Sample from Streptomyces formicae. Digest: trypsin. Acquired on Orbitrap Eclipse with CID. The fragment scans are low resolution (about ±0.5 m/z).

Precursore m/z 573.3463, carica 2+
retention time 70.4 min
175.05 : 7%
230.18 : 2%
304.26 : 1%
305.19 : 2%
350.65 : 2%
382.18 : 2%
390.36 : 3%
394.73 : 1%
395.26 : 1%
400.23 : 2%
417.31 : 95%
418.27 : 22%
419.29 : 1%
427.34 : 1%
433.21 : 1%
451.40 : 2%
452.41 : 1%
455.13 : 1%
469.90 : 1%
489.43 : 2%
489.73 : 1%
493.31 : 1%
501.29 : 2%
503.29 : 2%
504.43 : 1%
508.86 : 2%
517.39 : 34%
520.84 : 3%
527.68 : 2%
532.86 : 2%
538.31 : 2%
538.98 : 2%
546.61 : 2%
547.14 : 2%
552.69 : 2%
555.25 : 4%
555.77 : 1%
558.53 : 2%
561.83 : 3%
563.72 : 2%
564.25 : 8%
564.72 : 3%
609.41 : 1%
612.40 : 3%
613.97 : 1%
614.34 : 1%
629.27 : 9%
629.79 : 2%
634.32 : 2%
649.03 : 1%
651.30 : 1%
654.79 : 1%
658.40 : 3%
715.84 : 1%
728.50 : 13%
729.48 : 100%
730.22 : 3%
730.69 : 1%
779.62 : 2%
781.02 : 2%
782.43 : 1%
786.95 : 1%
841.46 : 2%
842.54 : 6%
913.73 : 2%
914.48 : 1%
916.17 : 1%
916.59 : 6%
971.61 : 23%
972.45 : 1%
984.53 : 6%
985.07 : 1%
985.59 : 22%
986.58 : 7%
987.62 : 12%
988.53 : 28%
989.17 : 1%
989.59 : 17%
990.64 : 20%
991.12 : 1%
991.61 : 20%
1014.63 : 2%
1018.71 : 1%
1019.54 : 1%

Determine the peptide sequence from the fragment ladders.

The precursor m/z of 573.3463 at charge 2+ translates to a neutral mass of 1144.678 Da.

Stepping through the y ions from the C-terminus, beginning from water plus a proton (19.018):
y1 175.05: +156.03 = R
y3 417.31: +242.26 = a gap consistent with E + L/I, or N + Q
y5 629.27: +211.96 = a gap consistent with D + P, or L/I + V
y6 728.50: +99.23 = V
MH+ - last y ion: 417.19 = L/I with the terminal +304.21

The b series goes from the N-terminus, and its starting value is a proton (1.007):
b1 418.27: +417.26 = L/I with the terminal +304.21
b2 517.39: +99.12 = V
b4 729.48: +212.09 = a gap consistent with D + P, or L/I + V
b5 842.54: +113.06 = L/I
b6 971.61: +129.07 = E
Step from the final b ion to the whole peptide (MH+ - H2O): 156.06 = R

Sequence with mass gaps: [TMTpro]-LV{212.09}LER. I and L are not distinguished.

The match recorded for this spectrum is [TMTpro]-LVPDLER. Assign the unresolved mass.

Gap 212.09 -> PD (212.080)
Total: 1144.678 Da calculated, 1144.678 Da from the precursor.

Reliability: very strong
Matched peaks: b4 729.48; y3 417.31; b2 517.39; b6 971.61; b1 418.27; y6 728.50; y5 629.27; y1 175.05; b5 842.54; y5-NH3 612.40; a1 390.36; y3-NH3 400.23; a2 489.43; b1 isotope 419.29; b6 isotope 972.45